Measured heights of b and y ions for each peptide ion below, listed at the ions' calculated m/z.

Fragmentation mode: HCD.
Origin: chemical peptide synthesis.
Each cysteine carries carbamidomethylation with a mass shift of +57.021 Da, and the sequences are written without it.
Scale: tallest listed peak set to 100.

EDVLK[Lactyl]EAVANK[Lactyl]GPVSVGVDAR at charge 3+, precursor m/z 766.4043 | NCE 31
175.119 18 y1
181.095 1 y3^2
245.077 20 b2
246.156 60 y2
329.176 7 b5^2
344.145 35 b3
352.190 2 y7^2
361.183 9 y3
450.251 26 y9^2
457.229 7 b4
460.251 7 y4
478.762 2 y10^2
514.269 7 b9^2
517.273 55 y5
578.820 8 y11^2
616.341 32 y6
635.841 1 y12^2
657.345 13 b5
671.348 6 b11^2
671.360 6 y13^2
703.373 67 y7
720.894 3 y14^2
786.388 10 b6
797.920 3 b14^2
802.442 5 y8
857.425 15 b7
899.495 60 y9
919.481 1 b17^2
956.516 100 y10
1027.531 4 b9
1141.573 2 b10
1156.632 4 y11
1270.675 2 y12
1341.690 8 b11
1341.712 8 y13
1440.781 1 y14

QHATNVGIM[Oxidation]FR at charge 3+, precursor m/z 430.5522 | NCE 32
235.115 5 y3^2
266.125 17 b2
276.630 8 b5^2
291.657 6 y4^2
320.168 7 y5^2
322.187 19 y2
326.164 6 b6^2
337.162 13 b3
354.675 1 b7^2
369.702 3 y6^2
438.210 4 b4
469.223 50 y3
477.247 1 y8^2
552.253 51 b5
582.307 34 y4
639.328 100 y5
651.321 8 b6
708.342 8 b7
738.397 2 y6
821.426 5 b8

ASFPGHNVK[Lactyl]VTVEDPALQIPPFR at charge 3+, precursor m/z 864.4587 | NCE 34
175.119 31 y1
322.187 3 y2
419.240 7 y3
505.756 11 b9^2
516.293 100 y4
605.814 4 b11^2
629.377 18 y5
711.321 5 b7
757.436 21 y6
810.389 13 b8
870.520 15 y7
941.557 9 y8
1010.505 22 b9
1038.609 73 y9
1109.574 15 b10
1153.636 14 y10
1210.621 6 b11
1282.679 18 y11
1438.733 7 b13
1553.759 11 b14

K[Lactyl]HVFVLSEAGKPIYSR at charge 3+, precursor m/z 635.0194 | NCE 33
175.119 10 y1
262.151 2 y2
318.179 6 y5^2
338.182 29 b2
425.214 5 y3
437.251 14 b3
442.255 1 b7^2
446.256 3 y8^2
510.777 1 y9^2
538.298 4 y4
554.293 4 y10^2
584.319 7 b4
610.835 3 y11^2
635.351 100 y5
660.370 2 y12^2
683.380 16 b12^2
683.388 16 b5
733.904 8 y13^2
763.446 3 y6
783.438 8 y14^2
796.472 8 b6
820.468 14 y7
821.454 7 b14^2
851.967 2 y15^2
883.504 5 b7
891.505 11 y8
1012.546 4 b8
1020.547 5 y9
1083.583 4 b9
1107.579 13 y10
1140.605 5 b10
1220.663 4 y11
1319.732 1 y12
1466.800 1 y13

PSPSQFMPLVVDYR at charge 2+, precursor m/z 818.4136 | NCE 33
175.119 11 y1
185.092 16 b2
282.145 2 b3
338.182 78 y2
369.177 3 b4
431.245 3 y7^2
453.209 6 y3
496.765 1 y8^2
497.235 4 b5
552.278 7 y4
644.304 5 b6
651.346 4 y5
726.371 4 y12^2
764.430 3 y6
769.887 1 y13^2
775.344 3 b7
861.483 100 y7
992.523 39 y8
1084.550 1 b10
1139.592 42 y9
1267.650 10 y10
1298.645 1 b12
1354.682 15 y11
1451.735 10 y12
1538.767 2 y13

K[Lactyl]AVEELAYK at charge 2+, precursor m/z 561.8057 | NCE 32
147.113 40 y1
272.160 79 b2
310.176 44 y2
315.161 2 b5^2
371.229 48 b3
371.703 1 b6^2
381.213 33 y3
426.229 6 y7^2
461.748 2 y8^2
494.297 18 y4
500.271 2 b4
623.340 17 y5
629.314 5 b5
742.398 5 b6
752.383 56 y6
813.435 6 b7
851.451 100 y7
922.488 67 y8
976.499 1 b8

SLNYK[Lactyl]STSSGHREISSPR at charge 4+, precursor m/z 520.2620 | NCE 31
175.119 8 y1
180.106 1 y3^2
201.123 40 b2
272.172 3 y2
315.166 17 b3
327.846 5 y8^3
346.853 2 y9^3
359.204 1 y3
375.863 1 y10^3
404.874 8 y11^3
412.195 2 b11^3
422.735 1 y7^2
438.557 4 y12^3
446.236 2 y4
467.567 11 y13^3
477.232 3 b8^2
478.230 24 b4
491.265 2 y8^2
519.776 42 y9^2
534.273 10 y14^3
559.320 3 y5
563.292 25 y10^2
588.627 18 y15^3
606.808 54 y11^2
626.642 11 y16^3
635.310 6 b17^3
657.331 37 y12^2
678.346 1 b5
688.362 1 y6
700.847 100 y13^2
800.906 50 y14^2
860.418 2 b15^2
866.425 1 b7

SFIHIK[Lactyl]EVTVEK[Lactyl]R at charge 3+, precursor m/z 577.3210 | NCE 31
175.119 21 y1
235.108 23 b2
302.177 6 y4^2
348.192 6 b3
352.701 1 y5^2
375.235 28 y2
399.729 9 b6^2
402.235 4 y6^2
464.250 9 b7^2
485.251 19 b4
504.278 100 y3
564.308 6 b9^2
598.335 12 b5
603.346 46 y4
623.356 1 y9^2
691.886 1 y10^2
704.394 72 y5
748.428 7 y11^2
798.451 16 b6
803.462 14 y6
927.493 21 b7
932.505 9 y7
1026.562 10 b8
1127.609 3 b9
1132.621 3 y8
1245.705 2 y9